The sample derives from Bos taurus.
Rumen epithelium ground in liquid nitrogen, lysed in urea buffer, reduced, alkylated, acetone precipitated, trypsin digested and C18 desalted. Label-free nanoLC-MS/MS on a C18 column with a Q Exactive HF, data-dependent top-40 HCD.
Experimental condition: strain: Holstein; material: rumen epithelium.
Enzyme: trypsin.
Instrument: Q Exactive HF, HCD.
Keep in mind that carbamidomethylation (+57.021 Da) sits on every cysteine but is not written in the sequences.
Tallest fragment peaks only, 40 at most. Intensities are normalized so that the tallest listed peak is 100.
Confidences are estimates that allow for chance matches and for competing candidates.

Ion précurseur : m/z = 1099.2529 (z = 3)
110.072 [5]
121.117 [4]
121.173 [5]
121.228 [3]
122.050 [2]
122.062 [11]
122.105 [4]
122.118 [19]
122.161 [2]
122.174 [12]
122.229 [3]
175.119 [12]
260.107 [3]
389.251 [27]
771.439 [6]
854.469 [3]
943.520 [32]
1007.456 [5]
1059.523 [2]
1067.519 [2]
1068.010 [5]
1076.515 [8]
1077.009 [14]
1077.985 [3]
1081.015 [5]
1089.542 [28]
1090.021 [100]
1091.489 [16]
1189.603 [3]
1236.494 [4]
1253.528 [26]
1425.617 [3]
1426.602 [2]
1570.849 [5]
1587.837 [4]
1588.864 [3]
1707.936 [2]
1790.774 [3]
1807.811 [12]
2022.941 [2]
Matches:
#1 LNSVQSSERPLFLVHPIEGSTTVFHSLATK isolated at M+1: 0.40
Explained peaks:
- 110.07: imm(H)
- 854.47: b15^2
- 1570.85: b14
- 1587.84: y15
- 1707.94: b15